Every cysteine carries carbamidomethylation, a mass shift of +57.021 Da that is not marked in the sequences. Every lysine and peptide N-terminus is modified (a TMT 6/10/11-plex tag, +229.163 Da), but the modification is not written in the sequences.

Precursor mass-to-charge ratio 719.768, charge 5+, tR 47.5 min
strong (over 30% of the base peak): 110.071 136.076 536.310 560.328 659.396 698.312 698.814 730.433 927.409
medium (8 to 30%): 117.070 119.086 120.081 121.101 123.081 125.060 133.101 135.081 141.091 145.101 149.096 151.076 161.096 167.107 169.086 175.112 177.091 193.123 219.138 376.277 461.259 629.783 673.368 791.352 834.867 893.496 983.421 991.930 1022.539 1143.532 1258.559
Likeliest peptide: TGFGKGSSVVAYEGQSWHDYCFHCK (probable)
Theoretical neutral mass: 3593.7429 Da; Species: Mus musculus; Precursor neutral mass: 3593.804 Da; Specificity: one end was not made by the enzyme; Residues the ladder does not order: T1-Y12, G14-Q15, Y20-F22
Peaks accounted for:
m/z 376.28: y1
m/z 536.31: y2
m/z 673.37: y3
m/z 1143.53: y6
m/z 1258.56: y7
m/z 629.78: y7^2+
m/z 698.31: y8^2+
m/z 791.35: y9^2+
m/z 834.87: y10^2+
m/z 927.41: y12^2+
m/z 991.93: y13^2+
m/z 983.42: y13-NH3^2+
m/z 110.07: imm. H
m/z 120.08: imm. F
m/z 136.08: imm. Y
m/z 698.81: y8^2+ isotope

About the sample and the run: The sample was prepared from Mus musculus. Cleavage enzyme: trypsin. Spectra were recorded on Orbitrap Exploris 240 using HCD fragmentation.